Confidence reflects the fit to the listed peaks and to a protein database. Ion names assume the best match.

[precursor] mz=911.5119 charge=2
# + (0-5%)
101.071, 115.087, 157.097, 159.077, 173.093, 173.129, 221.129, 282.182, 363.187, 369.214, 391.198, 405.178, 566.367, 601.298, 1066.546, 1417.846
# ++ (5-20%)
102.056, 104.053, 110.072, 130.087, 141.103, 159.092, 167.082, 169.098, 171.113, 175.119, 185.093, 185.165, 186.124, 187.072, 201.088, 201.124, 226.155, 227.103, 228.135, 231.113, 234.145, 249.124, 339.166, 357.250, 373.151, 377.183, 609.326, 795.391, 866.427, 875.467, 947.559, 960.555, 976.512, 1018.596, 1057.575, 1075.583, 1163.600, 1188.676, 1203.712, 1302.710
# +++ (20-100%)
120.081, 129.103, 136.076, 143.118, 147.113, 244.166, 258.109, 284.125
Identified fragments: 147.113 y_1+ | 244.166 y_2+ | 357.250 y_3+ | 947.559 y_8+ | 1018.596 y_9+ | 1203.712 y_10+ | 1417.846 y_12+ | 187.072 b_2+ | 258.109 b_3+ | 405.178 b_4+ | 875.467 b_8+ | 976.512 b_9+ | 1075.583 b_10+ | 1188.676 b_11+ | 1302.710 b_12+ | 129.103 y_1-H2O+ | 130.087 y_1-NH3+ | 226.155 y_2-H2O+ | 601.298 b_6-H2O+ | 1057.575 b_10-H2O+ | 159.077 a_2+ | 377.183 a_4+ | 173.093 internal AT | 173.129 internal TV-CO | 201.088 internal EA | 201.124 internal TV | 221.129 internal FT-CO | 228.135 internal LN | 231.113 internal FT-H2O | 249.124 internal FT | 391.198 internal LNY | 102.056 Imm-E | 120.081 Imm-F | 136.076 Imm-Y
Suggested sequence: GEAFTLK[Carbamidomethyl]ATVLNYLPK, probability 0.90
Formula: C85H136N20O24 | Calculated monoisotopic mass: 1821.0036 Da | Measured neutral mass: 1821.009 Da

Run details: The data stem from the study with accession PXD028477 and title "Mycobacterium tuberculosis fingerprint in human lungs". Species listed for the study: Homo sapiens and Mycobacterium tuberculosis H37Rv. Experimental condition: material: exhaled breath condensate; extract: total protein, trypsin digest. Proteins were cut into peptides with trypsin. Data were collected on Q Exactive HF-X.